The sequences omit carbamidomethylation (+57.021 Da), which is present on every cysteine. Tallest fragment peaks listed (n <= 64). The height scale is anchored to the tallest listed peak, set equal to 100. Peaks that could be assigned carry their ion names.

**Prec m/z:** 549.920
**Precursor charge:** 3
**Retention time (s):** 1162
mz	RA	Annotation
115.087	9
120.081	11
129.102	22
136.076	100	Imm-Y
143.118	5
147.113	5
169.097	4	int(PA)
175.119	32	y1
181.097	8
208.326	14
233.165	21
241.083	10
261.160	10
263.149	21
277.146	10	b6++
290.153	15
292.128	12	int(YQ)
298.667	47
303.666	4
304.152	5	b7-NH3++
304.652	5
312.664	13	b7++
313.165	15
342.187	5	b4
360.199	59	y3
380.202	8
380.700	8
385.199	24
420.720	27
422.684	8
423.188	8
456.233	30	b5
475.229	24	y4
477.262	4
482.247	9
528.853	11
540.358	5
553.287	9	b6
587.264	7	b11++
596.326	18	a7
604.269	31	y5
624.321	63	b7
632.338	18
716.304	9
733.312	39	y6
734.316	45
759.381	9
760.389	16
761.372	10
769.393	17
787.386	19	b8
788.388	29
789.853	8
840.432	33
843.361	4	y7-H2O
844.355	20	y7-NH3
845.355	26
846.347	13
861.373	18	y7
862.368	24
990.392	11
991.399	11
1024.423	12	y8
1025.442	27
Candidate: AGGRNPAYQEEDGQR
Probability correct: 0.99
Close rivals: n/a
Modifications: none
Explained intensity: 46%
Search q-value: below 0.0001
Residues the ladder does not order: A1-R4, G13-Q14

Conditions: This sample is of Burkholderia sp. H5.7(2011) origin. Digestion: trypsin. What were the spectra measured on? Q Exactive.